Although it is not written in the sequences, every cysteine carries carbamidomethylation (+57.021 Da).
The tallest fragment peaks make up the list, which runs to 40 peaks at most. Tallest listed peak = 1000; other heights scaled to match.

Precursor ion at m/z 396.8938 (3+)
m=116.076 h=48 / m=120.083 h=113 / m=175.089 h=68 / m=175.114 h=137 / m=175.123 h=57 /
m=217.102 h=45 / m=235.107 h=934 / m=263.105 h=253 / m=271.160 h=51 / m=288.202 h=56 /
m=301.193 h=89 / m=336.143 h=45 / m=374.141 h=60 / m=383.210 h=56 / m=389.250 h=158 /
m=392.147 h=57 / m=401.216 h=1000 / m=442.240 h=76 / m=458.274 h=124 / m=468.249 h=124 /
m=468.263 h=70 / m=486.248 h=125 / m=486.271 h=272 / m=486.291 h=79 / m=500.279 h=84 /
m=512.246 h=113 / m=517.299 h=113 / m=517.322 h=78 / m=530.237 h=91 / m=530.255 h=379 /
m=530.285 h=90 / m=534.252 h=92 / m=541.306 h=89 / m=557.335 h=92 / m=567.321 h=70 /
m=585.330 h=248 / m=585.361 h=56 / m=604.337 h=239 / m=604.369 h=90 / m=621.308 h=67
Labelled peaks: b4 = 486.271; b5 = 585.330; y5 = 604.337; y3 = 389.250; y4 = 517.299; a5 = 557.335; y4-NH3 = 500.279; b8-H2O^2 = 442.240; b5-H2O = 567.321; b4-H2O = 468.263; y2 = 288.202
Proposed peptide: RVETVSQTLR 99%
Mods: none; Calculated monoisotopic mass: 1187.6622 Da; Precursor error: -2.2 ppm; Explained intensity: 24%; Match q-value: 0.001; Protein match: Rho GTPase-activating protein 18 (ARHGAP18, Q8N392); Species: Homo sapiens; Order not fixed by the main ion series: R1-T4, L9-R10

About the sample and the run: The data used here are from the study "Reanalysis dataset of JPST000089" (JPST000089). Organism: Homo sapiens. Recorded for this sample: strain: TIG-120; material: dermal fibroblast cells. The proteins underwent trypsin digestion. Analysis was carried out on TripleTOF 5600.